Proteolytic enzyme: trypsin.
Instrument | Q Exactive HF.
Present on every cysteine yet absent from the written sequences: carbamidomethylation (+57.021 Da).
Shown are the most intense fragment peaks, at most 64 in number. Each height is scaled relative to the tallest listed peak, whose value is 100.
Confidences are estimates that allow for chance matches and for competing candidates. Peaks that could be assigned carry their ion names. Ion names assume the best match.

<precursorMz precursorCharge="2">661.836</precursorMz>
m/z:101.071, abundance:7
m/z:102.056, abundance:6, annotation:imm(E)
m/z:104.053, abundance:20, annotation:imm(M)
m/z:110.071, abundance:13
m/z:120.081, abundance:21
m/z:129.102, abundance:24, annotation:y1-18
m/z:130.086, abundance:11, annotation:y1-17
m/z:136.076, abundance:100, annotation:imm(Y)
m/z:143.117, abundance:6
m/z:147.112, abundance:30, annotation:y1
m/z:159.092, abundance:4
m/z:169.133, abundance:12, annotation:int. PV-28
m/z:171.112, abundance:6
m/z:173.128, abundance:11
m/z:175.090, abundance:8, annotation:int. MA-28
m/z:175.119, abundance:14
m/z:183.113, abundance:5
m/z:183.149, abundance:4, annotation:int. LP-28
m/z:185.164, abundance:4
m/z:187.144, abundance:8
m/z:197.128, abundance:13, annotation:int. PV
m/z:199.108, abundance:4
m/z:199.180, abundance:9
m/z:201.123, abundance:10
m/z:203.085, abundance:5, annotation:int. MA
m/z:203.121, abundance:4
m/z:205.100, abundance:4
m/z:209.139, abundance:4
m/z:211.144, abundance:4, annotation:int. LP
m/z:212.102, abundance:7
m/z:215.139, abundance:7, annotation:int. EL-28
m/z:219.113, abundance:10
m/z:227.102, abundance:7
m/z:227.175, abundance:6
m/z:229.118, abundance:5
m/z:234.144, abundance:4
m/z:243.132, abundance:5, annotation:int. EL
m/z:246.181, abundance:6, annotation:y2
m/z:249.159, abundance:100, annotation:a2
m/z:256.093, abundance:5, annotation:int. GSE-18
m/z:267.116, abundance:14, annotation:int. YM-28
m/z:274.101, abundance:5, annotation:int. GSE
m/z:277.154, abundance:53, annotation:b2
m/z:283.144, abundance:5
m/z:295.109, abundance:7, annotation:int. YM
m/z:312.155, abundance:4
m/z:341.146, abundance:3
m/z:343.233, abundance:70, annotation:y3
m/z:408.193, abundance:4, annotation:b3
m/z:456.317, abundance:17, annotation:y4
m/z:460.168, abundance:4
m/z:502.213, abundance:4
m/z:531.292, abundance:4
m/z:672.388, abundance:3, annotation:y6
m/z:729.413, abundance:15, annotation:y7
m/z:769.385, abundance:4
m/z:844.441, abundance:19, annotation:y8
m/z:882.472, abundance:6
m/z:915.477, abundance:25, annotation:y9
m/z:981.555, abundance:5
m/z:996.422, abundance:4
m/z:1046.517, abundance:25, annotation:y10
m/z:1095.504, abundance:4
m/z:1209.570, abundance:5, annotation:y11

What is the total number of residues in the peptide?
12 residues in total.

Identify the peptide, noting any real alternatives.
IYMADGSELPVK
Match probability: 99%

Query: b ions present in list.
b2 and b3.

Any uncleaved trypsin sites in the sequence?
There are none.

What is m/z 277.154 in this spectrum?
The m/z 277.154 peak is b2, meaning the first 2 residues (IY), charge 1+.